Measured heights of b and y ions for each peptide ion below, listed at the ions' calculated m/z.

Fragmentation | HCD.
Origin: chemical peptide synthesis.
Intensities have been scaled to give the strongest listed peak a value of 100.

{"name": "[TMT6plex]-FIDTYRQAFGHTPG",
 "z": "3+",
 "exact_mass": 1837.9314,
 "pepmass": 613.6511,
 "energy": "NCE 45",
 "peaks": [[173.092, 100.0, "y2"], [274.140, 5.0, "y3"], [377.239, 21.0, "b1"], [490.323, 10.0, "b2"], [513.284, 10.0, "b6++"], [577.314, 7.0, "b7++"], [605.350, 34.0, "b3"], [612.832, 10.0, "b8++"], [686.367, 8.0, "b9++"], [706.397, 14.0, "b4"], [714.877, 11.0, "b10++"], [869.461, 6.0, "b5"]]}

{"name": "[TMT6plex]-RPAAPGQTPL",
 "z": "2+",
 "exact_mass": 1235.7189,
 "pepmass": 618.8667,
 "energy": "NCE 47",
 "peaks": [[132.102, 1.0, "y1"], [229.155, 100.0, "y2"], [330.202, 4.0, "y3"], [361.729, 6.0, "b5++"], [386.271, 24.0, "b1"], [390.240, 11.0, "b6++"], [454.269, 18.0, "b7++"], [554.361, 5.0, "b3"], [625.398, 8.0, "b4"], [779.473, 9.0, "b6"], [907.531, 4.0, "b7"]]}

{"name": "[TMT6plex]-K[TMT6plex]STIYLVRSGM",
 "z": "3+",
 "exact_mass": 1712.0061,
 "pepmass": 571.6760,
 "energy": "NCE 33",
 "peaks": [[150.058, 25.0, "y1"], [207.080, 16.0, "y2"], [294.112, 11.0, "y3"], [294.218, 30.0, "b1++"], [337.734, 21.0, "b2++"], [388.258, 66.0, "b3++"], [444.800, 56.0, "b4++"], [450.213, 6.0, "y4"], [526.331, 81.0, "b5++"], [549.281, 17.0, "y5"], [582.873, 100.0, "b6++"], [587.428, 5.0, "b1"], [632.407, 34.0, "b7++"], [662.365, 21.0, "y6"], [775.508, 3.0, "b3"], [825.429, 37.0, "y7"], [938.513, 17.0, "y8"], [1039.560, 6.0, "y9"], [1126.593, 13.0, "y10"]]}

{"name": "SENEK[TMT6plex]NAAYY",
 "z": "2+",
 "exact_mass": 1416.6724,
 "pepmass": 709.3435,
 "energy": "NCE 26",
 "peaks": [[182.081, 8.0, "y1"], [345.145, 51.0, "y2"], [501.756, 18.0, "b7++"], [537.275, 25.0, "b8++"], [601.306, 8.0, "y8++"], [618.807, 29.0, "b9++"], [817.425, 17.0, "b5"], [931.468, 17.0, "b6"], [958.520, 7.0, "y6"], [1002.505, 37.0, "b7"], [1073.542, 100.0, "b8"], [1236.606, 6.0, "b9"]]}

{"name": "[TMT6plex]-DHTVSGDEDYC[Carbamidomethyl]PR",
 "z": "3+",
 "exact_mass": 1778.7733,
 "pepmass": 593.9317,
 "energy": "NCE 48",
 "peaks": [[175.119, 26.0, "y1"], [241.632, 66.0, "b2++"], [272.172, 24.0, "y2"], [292.156, 22.0, "b3++"], [345.197, 100.0, "b1"], [432.202, 13.0, "y3"], [482.256, 81.0, "b2"], [583.304, 14.0, "b3"], [595.266, 46.0, "y4"], [710.293, 9.0, "y5"], [839.335, 11.0, "y6"], [1011.384, 10.0, "y8"], [1098.416, 10.0, "y9"]]}

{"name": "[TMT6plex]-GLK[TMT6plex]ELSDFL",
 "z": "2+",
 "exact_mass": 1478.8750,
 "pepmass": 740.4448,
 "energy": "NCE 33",
 "peaks": [[279.170, 1.0, "y2"], [287.192, 1.0, "b1"], [400.276, 2.0, "b2"], [443.792, 9.0, "b4++"], [500.334, 9.0, "b5++"], [543.850, 7.0, "b6++"], [601.363, 100.0, "b7++"], [674.897, 21.0, "b8++"]]}

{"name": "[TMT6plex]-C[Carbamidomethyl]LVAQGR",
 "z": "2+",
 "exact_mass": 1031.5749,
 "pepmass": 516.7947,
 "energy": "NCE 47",
 "peaks": [[175.119, 83.0, "y1"], [232.140, 17.0, "y2"], [360.199, 14.0, "y3"], [390.201, 100.0, "b1"], [431.236, 22.0, "y4"], [503.285, 85.0, "b2"], [530.305, 16.0, "y5"], [602.353, 59.0, "b3"], [643.389, 21.0, "y6"], [673.390, 24.0, "b4"]]}